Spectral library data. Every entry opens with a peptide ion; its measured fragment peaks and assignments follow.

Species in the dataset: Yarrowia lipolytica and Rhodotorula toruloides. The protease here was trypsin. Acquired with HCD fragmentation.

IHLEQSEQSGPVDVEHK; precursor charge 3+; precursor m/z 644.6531
110.071;138 immonium H
147.112;94 y1
166.061;174
169.133;96
198.087;65 int. QS-H2O
199.071;104 int. SE-H2O
216.098;81 int. QS
217.082;91 int. SE
223.155;92 a2
234.123;175
240.097;71
251.150;616 b2
266.162;82 y2-H2O
284.172;243 y2
345.141;66 int. EQS
364.234;246 b3
395.203;83 y3-H2O
403.213;92 y7-H2O^2+
410.203;243 b7-H2O^2+
412.219;651 y7^2+
413.214;134 y3
419.210;145 b7^2+
427.722;77
440.730;423 y8^2+
483.238;137 b8^2+
484.246;240 y9^2+
493.277;198 b4
512.283;205 y4
517.747;148 b9-H2O^2+
526.754;163 b9^2+
539.271;144 y10-H2O^2+
539.763;201 y10-NH3^2+
546.261;90 b10-H2O^2+
548.274;92 y10^2+
595.281;120 b11-NH3^2+
601.286;72
606.959;236 y16^3+
609.294;81 y5-H2O
621.335;401 b5
627.309;581 y5
632.975;126
638.650;183 parent-H2O^3+
690.357;247 b6-H2O
691.345;76 b6-NH3
708.367;377 b6
726.378;224 y6
775.854;97 y14-H2O^2+
784.863;126 y14^2+
819.398;224 b7-H2O
823.429;947 y7
832.399;115 y15-H2O^2+
837.408;646 b7
841.402;594 y15^2+
854.435;66
880.451;866 y8
949.464;92 y9-H2O
965.466;306 b8
967.481;999 y9
1034.486;68 b9-H2O
1052.497;136 b9
1078.514;215 y10-NH3
1091.506;122 b10-H2O
1095.538;133 y10
1109.517;249 b10
Confidence in the match: 99%

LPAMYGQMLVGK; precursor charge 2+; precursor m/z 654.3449
110.071;55
120.080;82
129.101;91 y1-H2O
136.075;151 immonium Y
141.102;57 int. PA-CO
147.112;94 y1
148.218;205
148.230;84
148.239;45
150.650;30
169.096;151 int. PA
169.133;65
171.281;30
173.128;73
178.315;64
178.329;37
183.148;161 a2
185.164;73
199.107;54
200.102;137
204.134;197 y2
211.144;128 b2
215.140;42
282.180;125 b3
284.123;63
299.170;57
300.138;127 int. PAM
303.202;98 y3
355.198;47
372.277;40
375.166;52
383.194;94
385.229;53 a4
413.220;60 b4
428.189;37
460.627;38
466.227;66
484.248;57
537.267;92
541.866;34
548.289;88
583.312;45
597.807;999 y11^2+
626.353;52
636.338;104
648.288;44
658.800;43
659.303;57
732.410;289 y7
756.853;64
892.418;115 b8
895.477;367 y8
902.461;47
960.445;49
991.485;48
1005.502;55 b9
1026.516;338 y9
1063.539;45
1097.554;414 y10
1104.554;47 b10
1108.533;53
1194.609;114 y11
Confidence in the match: 99%

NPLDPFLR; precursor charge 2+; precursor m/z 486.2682
120.080;184 immonium F
129.101;52
130.085;43
136.075;52
147.112;90
173.127;49
175.118;97 y1
178.313;62
183.111;42
183.148;82
184.107;70 a2
185.164;88
187.143;90
212.102;87 b2
213.158;52
215.138;51
221.127;69
226.081;90
233.130;42
244.092;45
260.195;48
266.664;66 y4^2+
274.102;53
306.659;45
307.176;43 b3-H2O
308.159;124 b3-NH3
325.186;96 b3
326.170;86 int. PLD
328.128;79
336.154;41
345.154;63
347.228;165
364.150;66
373.150;148
399.166;71
406.160;50
423.183;44 b4-NH3
429.246;379 y7^2+
435.270;65 y3
439.232;62
440.212;82 b4
444.186;51
448.236;145
468.241;49
468.748;65
469.241;430
476.802;141
477.263;71 parent-H2O^2+
477.754;83 parent-NH3^2+
510.291;297
514.298;92
532.323;999 y4
544.363;57
581.328;188
647.350;450 y5
657.333;76
728.396;184
743.481;66
757.327;64
758.421;97
760.432;202 y6
770.417;49
786.508;45
873.537;85
Confidence in the match: 99%

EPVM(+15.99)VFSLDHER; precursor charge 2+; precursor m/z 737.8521
110.071;64 immonium H
120.080;52 immonium F
125.386;37
128.911;46
129.102;40
157.132;283
175.118;147 y1
178.323;204
185.127;147
187.107;63
197.839;64
199.108;73 a2
247.108;54 int. VM(+15.99)
280.165;146
324.217;66
329.145;79
355.543;64
363.197;144
389.128;77
391.193;77
441.218;312 y3
455.193;443 b4-H2O
461.233;111
490.263;96
500.818;61
526.260;126
543.270;100 y9-CH4SO^2+
554.259;201 b5-H2O
555.240;64
556.240;136 y4
574.312;72
575.266;167 y9^2+
592.806;78
622.325;292
669.332;133 y5
673.329;168 y11^2+
696.843;820
705.847;90 parent-CH4SO^2+
716.385;124
719.346;94 b6
728.843;841 parent-H2O^2+
756.358;459 y6
803.417;454
902.490;132
903.422;999 y7
948.382;83
1002.491;382 y8
1017.511;247
1040.724;85
1085.523;171 y9-CH4SO
1149.525;191 y9
1203.566;187
1290.599;358
1345.687;73
Confidence in the match: 99%